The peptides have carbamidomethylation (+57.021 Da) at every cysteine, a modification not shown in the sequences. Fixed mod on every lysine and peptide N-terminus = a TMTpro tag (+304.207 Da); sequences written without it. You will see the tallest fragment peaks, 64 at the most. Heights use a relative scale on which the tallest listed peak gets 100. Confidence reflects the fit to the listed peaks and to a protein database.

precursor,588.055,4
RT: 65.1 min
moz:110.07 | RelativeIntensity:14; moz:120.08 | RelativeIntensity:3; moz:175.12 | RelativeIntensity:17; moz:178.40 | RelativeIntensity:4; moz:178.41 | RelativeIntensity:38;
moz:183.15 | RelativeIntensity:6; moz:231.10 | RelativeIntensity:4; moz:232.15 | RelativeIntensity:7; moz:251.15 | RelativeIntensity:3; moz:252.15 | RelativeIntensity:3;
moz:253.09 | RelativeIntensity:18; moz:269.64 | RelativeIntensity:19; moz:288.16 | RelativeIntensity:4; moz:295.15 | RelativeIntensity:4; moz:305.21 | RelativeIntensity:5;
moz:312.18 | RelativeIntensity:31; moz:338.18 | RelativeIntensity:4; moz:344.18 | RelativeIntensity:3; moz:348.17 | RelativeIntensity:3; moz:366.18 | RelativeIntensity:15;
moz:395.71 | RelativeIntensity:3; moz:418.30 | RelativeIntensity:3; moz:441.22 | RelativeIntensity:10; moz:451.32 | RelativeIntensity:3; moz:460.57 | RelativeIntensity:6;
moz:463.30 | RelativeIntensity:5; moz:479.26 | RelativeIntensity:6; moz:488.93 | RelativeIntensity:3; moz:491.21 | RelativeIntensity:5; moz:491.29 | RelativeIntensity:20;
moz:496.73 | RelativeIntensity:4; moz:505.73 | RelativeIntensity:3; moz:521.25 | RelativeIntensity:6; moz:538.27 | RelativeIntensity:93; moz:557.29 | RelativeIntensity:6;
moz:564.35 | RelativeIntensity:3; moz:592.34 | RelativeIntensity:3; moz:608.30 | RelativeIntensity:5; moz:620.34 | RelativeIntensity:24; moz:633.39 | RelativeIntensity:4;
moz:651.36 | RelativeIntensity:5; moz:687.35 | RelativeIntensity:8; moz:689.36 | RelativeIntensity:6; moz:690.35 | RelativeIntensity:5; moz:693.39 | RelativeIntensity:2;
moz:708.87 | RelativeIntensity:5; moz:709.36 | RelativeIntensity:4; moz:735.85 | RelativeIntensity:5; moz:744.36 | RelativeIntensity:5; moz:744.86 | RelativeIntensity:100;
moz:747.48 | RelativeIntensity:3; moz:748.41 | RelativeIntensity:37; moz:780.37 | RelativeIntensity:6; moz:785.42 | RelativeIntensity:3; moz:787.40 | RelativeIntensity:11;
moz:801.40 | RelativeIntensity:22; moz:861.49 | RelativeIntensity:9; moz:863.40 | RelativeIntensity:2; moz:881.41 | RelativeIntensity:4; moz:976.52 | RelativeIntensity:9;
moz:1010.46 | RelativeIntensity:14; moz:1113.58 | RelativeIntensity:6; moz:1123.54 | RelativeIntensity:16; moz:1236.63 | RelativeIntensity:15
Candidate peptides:
#1 WECTELIHDIPLPEHR	firm
Modified residues: only the fixed ones
Monoisotopic mass: 2348.1908 Da
Bonds covered: 15 of 15
Organism: Homo sapiens
Precursor neutral mass: 2348.191 Da
Order not fixed by the main ion series: none
Fragment matches: immonium H 110.07, y1 175.12, int TE 231.10, int IH 251.15, int HD 253.09, y4^2 269.64, y2-17 295.15, intact tag 305.21, y2 312.18, int TEL 344.18, int IHD 366.18, y3 441.22, a1 463.30, int LIHD 479.26, b1 491.29, y4-17 521.25, y4 538.27, y9^2 557.29, a2 592.34, b2 620.34, y5 651.36, b8^2 687.35, b9-18^2 735.85, b9^2 744.86, y6 748.41, b3 780.37, y13^2 785.42, b10^2 801.40, y7 861.49, b4-18 863.40, b4 881.41, y8 976.52, b5 1010.46, y9 1113.58, b6 1123.54, b7 1236.63

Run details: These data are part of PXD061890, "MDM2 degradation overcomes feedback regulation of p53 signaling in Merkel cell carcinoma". Organism of origin: Homo sapiens. Enzyme: trypsin. Data were collected with HCD fragmentation on Orbitrap Fusion Lumos.